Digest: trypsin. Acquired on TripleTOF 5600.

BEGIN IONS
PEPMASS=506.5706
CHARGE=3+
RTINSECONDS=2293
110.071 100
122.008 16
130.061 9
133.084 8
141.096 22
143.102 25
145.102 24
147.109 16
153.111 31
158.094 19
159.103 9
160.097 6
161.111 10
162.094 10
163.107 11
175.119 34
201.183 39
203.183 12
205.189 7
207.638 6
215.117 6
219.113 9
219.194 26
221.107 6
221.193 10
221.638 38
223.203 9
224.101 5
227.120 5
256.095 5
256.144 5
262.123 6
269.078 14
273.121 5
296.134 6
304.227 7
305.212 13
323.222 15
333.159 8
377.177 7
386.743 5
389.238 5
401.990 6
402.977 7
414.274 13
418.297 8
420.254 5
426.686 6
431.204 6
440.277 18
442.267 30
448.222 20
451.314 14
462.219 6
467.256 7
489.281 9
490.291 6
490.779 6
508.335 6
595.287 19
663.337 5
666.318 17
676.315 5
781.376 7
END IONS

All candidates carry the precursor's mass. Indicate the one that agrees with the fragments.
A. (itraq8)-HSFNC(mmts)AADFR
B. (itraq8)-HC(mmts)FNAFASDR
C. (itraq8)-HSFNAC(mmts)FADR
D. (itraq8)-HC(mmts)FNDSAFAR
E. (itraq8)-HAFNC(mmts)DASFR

B ((itraq8)-HC(mmts)FNAFASDR). Matched b and y ion counts: 4 for A, 10 for B, 3 for C, 6 for D and 5 for E.

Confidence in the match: high, 99%
Assigned peaks: 110.071 [imm(H)], 158.094 [y1-NH3], 175.119 [y1], 221.638 [b1^2+], 273.121 [y2-NH3], 296.134 [b2^2+], 305.212 [cleaved tag], 377.177 [y3], 414.274 [a1], 426.686 [b4^2+], 442.267 [b1], 448.222 [y4], 462.219 [b5^2+], 595.287 [y5], 666.318 [y6]